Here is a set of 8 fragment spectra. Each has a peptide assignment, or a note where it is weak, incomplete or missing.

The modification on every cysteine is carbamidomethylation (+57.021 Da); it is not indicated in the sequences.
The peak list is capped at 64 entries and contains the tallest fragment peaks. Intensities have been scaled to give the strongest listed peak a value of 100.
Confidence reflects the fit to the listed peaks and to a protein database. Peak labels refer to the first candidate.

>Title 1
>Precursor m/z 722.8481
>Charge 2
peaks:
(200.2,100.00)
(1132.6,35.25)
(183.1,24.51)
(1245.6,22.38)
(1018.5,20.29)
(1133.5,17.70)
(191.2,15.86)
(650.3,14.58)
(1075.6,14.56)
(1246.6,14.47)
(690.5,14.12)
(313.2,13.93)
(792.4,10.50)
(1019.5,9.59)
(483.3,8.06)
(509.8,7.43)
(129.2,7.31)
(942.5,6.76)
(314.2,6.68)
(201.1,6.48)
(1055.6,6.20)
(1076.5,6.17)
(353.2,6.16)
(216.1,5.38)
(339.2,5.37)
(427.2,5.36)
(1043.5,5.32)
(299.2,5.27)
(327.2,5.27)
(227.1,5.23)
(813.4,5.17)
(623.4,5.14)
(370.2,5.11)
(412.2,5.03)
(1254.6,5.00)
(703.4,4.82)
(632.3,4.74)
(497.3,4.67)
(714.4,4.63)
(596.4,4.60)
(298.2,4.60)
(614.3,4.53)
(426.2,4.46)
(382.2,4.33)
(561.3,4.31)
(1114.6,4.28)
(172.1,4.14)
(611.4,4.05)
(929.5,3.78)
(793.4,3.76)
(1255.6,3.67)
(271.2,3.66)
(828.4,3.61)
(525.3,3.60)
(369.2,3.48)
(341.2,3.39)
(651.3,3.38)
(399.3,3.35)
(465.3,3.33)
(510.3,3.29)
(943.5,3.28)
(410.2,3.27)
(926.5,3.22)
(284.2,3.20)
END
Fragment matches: 172.1 (a2) | 183.1 (b2-17) | 191.2 (y2) | 200.2 (b2) | 313.2 (b3) | 353.2 (b4-17) | 370.2 (b4) | 399.3 (a5) | 410.2 (b5-17) | 427.2 (b5) | 509.8 (y10^2) | 623.4 (y13^2) | 632.3 (y6-18) | 650.3 (y6) | 651.3 (y6 M+1) | 703.4 (y7-18) | 792.4 (y8) | 793.4 (y8 M+1) | 1018.5 (y10) | 1019.5 (y10 M+1) | 1075.6 (y11) | 1076.5 (y11 M+1) | 1114.6 (y12-18) | 1132.6 (y12) | 1133.5 (y12 M+1) | 1245.6 (y13) | 1246.6 (y13 M+1) | 1254.6 (b13) | 1255.6 (b13 M+1)
Likeliest peptide: AQLGGPEAAKSDETA - almost certain, 99%
Source protein: Heat shock protein beta-1 (HSPB1, P04792)
Position in protein: 189-203

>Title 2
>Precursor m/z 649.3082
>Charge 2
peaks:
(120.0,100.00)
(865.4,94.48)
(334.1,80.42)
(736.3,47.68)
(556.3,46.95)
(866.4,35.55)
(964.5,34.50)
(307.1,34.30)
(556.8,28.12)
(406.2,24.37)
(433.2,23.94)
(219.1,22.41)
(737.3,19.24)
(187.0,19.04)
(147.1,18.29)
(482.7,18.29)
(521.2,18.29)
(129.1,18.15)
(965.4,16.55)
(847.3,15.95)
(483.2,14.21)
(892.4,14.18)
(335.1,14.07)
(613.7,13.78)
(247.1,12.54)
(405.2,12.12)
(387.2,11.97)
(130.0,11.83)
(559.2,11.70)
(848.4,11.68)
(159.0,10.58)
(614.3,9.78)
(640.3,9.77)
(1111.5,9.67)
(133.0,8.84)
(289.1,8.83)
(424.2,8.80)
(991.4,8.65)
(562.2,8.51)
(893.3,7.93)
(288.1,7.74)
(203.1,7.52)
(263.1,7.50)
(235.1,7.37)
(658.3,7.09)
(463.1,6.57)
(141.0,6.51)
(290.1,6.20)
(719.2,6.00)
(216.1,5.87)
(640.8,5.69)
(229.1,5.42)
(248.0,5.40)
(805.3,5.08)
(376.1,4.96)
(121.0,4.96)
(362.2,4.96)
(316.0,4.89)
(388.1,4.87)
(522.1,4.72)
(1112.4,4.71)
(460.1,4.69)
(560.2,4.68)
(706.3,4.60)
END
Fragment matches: 120.0 (immonium F) | 129.1 (y1-18) | 147.1 (y1) | 159.0 (a2) | 187.0 (b2) | 289.1 (y2-18) | 307.1 (y2) | 334.1 (b3) | 405.2 (a4) | 406.2 (y3) | 424.2 (y7-18^2) | 433.2 (b4) | 482.7 (y8^2) | 521.2 (y4) | 522.1 (y4 M+1) | 556.3 (y9^2) | 562.2 (b5) | 613.7 (y10^2) | 640.3 (parent-18^2) | 719.2 (y6-17) | 736.3 (y6) | 737.3 (y6 M+1) | 847.3 (y7-18) | 865.4 (y7) | 866.4 (y7 M+1) | 892.4 (b8) | 893.3 (b8 M+1) | 964.5 (y8) | 965.4 (y8 M+1) | 991.4 (b9) | 1111.5 (y9) | 1112.4 (y9 M+1)
Likeliest peptide: ADFVESKDVCK - almost certain, 99%
Source protein: Albumin (ALB, P02768)
Position in protein: 331-341

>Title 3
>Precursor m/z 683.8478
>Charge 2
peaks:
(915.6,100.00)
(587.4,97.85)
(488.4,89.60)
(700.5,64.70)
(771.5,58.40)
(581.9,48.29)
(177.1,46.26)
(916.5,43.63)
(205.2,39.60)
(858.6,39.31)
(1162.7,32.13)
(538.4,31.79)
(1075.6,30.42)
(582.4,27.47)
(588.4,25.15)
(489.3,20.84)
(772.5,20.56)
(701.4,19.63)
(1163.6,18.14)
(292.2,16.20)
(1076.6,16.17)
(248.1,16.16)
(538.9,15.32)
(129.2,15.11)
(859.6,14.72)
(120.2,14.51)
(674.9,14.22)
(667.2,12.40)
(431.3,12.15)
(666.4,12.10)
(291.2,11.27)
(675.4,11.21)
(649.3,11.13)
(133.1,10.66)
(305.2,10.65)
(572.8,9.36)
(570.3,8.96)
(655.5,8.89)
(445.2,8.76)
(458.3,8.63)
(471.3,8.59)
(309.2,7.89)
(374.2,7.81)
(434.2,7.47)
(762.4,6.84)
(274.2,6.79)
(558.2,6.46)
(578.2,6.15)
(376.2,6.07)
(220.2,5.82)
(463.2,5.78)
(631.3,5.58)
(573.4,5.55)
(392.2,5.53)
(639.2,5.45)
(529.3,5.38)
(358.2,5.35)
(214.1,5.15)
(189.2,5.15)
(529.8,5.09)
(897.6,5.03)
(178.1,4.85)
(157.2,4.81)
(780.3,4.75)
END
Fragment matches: 120.2 (immonium F) | 177.1 (a2) | 189.2 (y1) | 205.2 (b2) | 274.2 (b3-18) | 292.2 (b3) | 374.2 (y3) | 431.3 (y4) | 434.2 (b4-18) | 458.3 (y10^2) | 471.3 (y5-17) | 488.4 (y5) | 489.3 (y5 M+1) | 529.3 (y11-18^2) | 538.4 (y11^2) | 570.3 (y6-17) | 578.2 (b6-18) | 581.9 (y12^2) | 587.4 (y6) | 588.4 (y6 M+1) | 639.2 (a7) | 649.3 (b7-18) | 655.5 (y13^2) | 667.2 (b7) | 674.9 (parent-18^2) | 700.5 (y7) | 701.4 (y7 M+1) | 762.4 (b8-18) | 771.5 (y8) | 772.5 (y8 M+1) | 780.3 (b8) | 858.6 (y9) | 859.6 (y9 M+1) | 897.6 (y10-18) | 915.6 (y10) | 916.5 (y10 M+1) | 1075.6 (y11) | 1076.6 (y11 M+1) | 1162.7 (y12) | 1163.6 (y12 M+1)
Likeliest peptide: GFSCGSAIVGGGKR[Methyl] - about even, 50%; else GFSCGSAIVGGGK[Methyl]R - about even, 40%
Source protein: Keratin, type II cytoskeletal 4 (KRT4, P19013)
Position in protein: 14-27

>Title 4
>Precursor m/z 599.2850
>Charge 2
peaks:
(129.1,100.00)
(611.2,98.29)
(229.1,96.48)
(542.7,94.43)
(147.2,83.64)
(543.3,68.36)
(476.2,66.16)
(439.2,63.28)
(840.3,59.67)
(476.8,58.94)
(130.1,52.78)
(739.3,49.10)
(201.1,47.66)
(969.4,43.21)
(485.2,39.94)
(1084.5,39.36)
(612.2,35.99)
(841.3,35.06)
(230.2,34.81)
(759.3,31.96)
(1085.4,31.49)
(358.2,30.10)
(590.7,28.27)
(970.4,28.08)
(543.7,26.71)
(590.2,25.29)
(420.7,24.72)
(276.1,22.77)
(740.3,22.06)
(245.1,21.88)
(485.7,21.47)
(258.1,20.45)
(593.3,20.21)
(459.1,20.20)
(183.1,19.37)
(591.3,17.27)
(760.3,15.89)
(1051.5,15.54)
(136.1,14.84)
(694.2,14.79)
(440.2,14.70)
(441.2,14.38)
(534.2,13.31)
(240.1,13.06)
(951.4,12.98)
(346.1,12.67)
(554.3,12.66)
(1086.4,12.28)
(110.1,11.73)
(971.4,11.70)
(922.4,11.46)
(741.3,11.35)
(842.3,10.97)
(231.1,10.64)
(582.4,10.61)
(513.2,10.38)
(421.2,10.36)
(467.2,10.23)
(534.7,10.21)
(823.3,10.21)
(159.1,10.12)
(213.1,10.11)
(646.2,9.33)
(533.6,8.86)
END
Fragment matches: 129.1 (y1-18) | 136.1 (immonium Y) | 147.2 (y1) | 201.1 (a2) | 229.1 (b2) | 258.1 (y2-18) | 276.1 (y2) | 358.2 (b3) | 420.7 (y7^2) | 439.2 (y3) | 440.2 (y3 M+1) | 459.1 (b4) | 485.2 (y8^2) | 542.7 (y9^2) | 554.3 (y4) | 590.2 (parent-18^2) | 593.3 (y5-18) | 611.2 (y5) | 612.2 (y5 M+1) | 739.3 (y6) | 740.3 (y6 M+1) | 759.3 (b7) | 760.3 (b7 M+1) | 840.3 (y7) | 841.3 (y7 M+1) | 922.4 (b8) | 951.4 (y8-18) | 969.4 (y8) | 970.4 (y8 M+1) | 1051.5 (b9) | 1084.5 (y9) | 1085.4 (y9 M+1)
Likeliest peptide: LDETKGDYEK - almost certain, 99%
Source protein: Annexin A1 (ANXA1, P04083)
Position in protein: 328-337

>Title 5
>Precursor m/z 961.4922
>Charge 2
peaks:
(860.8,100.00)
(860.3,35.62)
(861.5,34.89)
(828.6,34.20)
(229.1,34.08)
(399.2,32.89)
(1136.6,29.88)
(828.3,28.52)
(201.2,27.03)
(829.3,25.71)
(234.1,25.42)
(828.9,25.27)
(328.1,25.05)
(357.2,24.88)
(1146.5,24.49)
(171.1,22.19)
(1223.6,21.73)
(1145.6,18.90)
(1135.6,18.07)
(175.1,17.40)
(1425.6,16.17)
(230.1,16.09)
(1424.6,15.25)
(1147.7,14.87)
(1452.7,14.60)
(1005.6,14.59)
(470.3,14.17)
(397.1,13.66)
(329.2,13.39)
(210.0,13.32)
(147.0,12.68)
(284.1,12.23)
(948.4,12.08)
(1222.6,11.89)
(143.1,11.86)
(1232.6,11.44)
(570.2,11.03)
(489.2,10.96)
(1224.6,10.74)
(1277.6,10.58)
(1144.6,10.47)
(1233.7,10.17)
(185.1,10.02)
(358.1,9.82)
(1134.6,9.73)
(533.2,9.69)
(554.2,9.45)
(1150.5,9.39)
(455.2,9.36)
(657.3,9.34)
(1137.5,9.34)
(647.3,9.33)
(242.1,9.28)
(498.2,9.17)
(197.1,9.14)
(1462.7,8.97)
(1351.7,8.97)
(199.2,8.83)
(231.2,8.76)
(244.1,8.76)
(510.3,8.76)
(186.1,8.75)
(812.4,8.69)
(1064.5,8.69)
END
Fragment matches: 143.1 (a2) | 147.0 (y1) | 171.1 (b2) | 229.1 (y2-17) | 284.1 (b3) | 399.2 (b4) | 470.3 (a5) | 489.2 (y5) | 498.2 (b5) | 647.3 (y7) | 948.4 (y10) | 1005.6 (y11) | 1134.6 (y12) | 1277.6 (y13) | 1424.6 (y14) | 1425.6 (y14 M+1)
Likeliest peptide: AVLDVFE[Methyl]EGTEASAATAVK - more likely than not, 80%; else AVLDVFEE[Methyl]GTEASAATAVK - less likely, 5%
Source protein: Alpha-1-antichymotrypsin (SERPINA3, P01011)
Position in protein: 361-379

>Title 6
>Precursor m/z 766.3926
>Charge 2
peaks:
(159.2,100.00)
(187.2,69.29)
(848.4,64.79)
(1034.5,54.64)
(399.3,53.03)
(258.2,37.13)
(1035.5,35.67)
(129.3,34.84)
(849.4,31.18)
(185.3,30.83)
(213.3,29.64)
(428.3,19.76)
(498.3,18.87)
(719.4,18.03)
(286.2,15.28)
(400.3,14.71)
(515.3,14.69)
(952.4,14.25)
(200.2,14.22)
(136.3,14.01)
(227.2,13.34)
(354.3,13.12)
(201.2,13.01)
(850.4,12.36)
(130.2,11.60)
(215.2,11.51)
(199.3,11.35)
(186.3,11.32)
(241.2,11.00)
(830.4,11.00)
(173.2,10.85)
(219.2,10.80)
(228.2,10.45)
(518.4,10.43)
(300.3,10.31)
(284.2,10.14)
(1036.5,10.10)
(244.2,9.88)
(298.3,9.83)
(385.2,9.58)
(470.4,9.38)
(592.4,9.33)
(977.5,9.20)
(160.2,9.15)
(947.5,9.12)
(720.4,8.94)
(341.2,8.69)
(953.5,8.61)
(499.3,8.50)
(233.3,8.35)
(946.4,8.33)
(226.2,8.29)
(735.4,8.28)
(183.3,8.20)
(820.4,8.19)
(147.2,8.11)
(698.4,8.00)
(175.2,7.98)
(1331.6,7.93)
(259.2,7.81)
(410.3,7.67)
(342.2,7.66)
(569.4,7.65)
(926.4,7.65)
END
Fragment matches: 159.2 (immonium W) | 185.3 (a2) | 187.2 (y2) | 213.3 (b2) | 298.3 (y3-18) | 399.3 (b3) | 400.3 (b3 M+1) | 470.4 (a4) | 498.3 (b4) | 499.3 (b4 M+1) | 735.4 (y7) | 1034.5 (y10) | 1035.5 (y10 M+1)
Likeliest peptide: LVWVPSDKSGFEPA - more likely than not, 80%

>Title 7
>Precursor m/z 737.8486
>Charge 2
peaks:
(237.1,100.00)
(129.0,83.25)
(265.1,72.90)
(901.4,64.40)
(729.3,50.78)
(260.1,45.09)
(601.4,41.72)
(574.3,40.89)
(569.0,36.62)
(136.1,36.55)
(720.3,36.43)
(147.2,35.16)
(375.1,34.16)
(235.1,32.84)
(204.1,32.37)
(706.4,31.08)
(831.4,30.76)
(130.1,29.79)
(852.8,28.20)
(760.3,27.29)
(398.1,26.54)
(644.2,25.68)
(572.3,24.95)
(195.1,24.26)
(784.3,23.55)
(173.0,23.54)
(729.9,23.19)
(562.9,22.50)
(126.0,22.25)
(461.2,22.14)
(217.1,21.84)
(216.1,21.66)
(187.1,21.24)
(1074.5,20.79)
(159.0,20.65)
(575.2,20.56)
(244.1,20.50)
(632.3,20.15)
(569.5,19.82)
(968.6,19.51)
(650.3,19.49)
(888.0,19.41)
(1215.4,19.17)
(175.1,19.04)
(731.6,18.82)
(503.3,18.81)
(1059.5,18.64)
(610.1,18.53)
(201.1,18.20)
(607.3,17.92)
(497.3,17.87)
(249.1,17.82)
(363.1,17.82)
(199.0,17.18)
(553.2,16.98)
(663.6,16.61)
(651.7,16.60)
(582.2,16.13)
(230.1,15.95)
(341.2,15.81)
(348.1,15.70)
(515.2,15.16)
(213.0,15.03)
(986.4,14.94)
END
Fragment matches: 129.0 (y1-18) | 147.2 (y1) | 159.0 (immonium W) | 173.0 (b2) | 260.1 (y2) | 375.1 (y3) | 497.3 (b5-18) | 503.3 (y4) | 515.2 (b5) | 574.3 (y5) | 575.2 (y5 M+1) | 644.2 (b6) | 760.3 (y6) | 831.4 (y7) | 901.4 (b8) | 1074.5 (y9) | 1215.4 (b11)
Likeliest peptide: DGNNNEAWAKDLK - almost certain, 99%
Source protein: Lactotransferrin (LTF, P02788)
Position in protein: 574-586

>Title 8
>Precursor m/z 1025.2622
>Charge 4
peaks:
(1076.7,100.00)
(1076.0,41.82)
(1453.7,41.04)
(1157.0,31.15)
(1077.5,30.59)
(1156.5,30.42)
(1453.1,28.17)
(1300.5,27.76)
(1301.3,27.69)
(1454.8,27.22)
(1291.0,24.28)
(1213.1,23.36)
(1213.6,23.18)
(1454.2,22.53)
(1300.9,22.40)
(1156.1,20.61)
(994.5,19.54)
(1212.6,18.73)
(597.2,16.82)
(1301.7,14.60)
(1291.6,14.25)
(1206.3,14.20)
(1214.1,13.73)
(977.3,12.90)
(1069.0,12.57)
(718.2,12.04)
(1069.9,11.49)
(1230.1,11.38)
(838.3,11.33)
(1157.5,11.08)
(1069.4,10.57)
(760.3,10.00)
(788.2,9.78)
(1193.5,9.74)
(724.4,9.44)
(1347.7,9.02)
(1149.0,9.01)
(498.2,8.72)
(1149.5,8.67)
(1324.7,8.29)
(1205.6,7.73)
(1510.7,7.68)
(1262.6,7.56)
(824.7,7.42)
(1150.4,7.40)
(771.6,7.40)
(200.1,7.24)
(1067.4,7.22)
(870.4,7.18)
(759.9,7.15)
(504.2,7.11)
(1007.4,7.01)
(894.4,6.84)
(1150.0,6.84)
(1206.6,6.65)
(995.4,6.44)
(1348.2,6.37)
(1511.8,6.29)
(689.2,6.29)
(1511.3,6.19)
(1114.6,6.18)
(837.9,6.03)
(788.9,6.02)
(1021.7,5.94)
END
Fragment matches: 200.1 (b2) | 504.2 (b10^2) | 597.2 (b7 or b12^2) | 760.3 (b15^2) | 838.3 (b17^2) | 870.4 (b9) | 894.4 (b18^2) | 1007.4 (b10) | 1076.0 (y18^2) | 1114.6 (y29^3) | 1156.5 (y19^2) | 1193.5 (b12) | 1205.6 (y10-18) | 1206.3 (y32^3) | 1213.1 (y20^2) | 1291.0 (y22^2) | 1300.5 (y35^3) | 1453.7 (y25^2) | 1510.7 (y26^2)
Likeliest peptide: KAPDAGGCLHADPDLGVLCPTGCQLQE[Methyl]ALLQQERPIR - less likely, 20%; else KAPDAGGCLHADPDLGVLCPTGCQLQEALLQQE[Methyl]RPIR - less likely, 10%; else KAPDAGGCLHADPDLGVLCPTGCQLQEALLQQER[Methyl]PIR - less likely, 5%

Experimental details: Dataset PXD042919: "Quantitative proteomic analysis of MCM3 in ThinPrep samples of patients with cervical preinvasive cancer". Sample source (organism): Homo sapiens. The proteins underwent trypsin digestion. Fragment tolerance: 0.5 m/z.